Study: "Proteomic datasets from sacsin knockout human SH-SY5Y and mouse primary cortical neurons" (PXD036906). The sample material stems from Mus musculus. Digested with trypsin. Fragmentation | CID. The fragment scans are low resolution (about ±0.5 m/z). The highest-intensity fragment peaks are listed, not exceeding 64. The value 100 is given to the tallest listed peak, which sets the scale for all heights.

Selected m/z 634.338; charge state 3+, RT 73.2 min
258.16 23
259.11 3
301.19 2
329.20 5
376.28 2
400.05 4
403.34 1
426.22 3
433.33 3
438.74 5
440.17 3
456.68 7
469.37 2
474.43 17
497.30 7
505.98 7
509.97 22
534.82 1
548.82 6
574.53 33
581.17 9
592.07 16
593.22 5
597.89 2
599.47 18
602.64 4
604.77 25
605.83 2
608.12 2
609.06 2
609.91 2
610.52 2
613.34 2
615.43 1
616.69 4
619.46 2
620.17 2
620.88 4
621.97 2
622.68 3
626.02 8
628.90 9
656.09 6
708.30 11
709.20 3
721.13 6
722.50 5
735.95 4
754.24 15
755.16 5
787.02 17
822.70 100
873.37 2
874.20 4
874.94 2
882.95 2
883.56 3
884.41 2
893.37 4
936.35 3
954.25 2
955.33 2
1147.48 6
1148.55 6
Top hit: (tmt)-APAPAAPAAAEPQAEAPAA
Probability: 90%
Other contenders: n/a
Modifications: a TMT 6/10/11-plex tag on the N-terminus; Molecular formula: C81[13C]4H134N21[15N]O27; Share of listed intensity explained: 55%; Backbone bonds with an ion: 8 of 18; Protein match: Brain acid soluble protein 1 (Basp1, Q91XV3); Position in protein: 196-214; Measured neutral mass: 1899.992 Da; Peptide ends: one end was not made by the enzyme; Order not fixed by the main ion series: A1-A3, P4-A6, P7-A9, P12-A14, P17-A19
Marked peaks:
mz,ion
258.16,y3
329.20,y4
440.17,y5-H2O
469.37,b3
474.43,b9^2
509.97,b10^2
574.53,b11^2
708.30,b6
709.20,b6+i
722.50,b14^2
754.24,y8
755.16,y8+i
787.02,b15^2
822.70,b16^2
936.35,y10-H2O
954.25,y10
1147.48,b11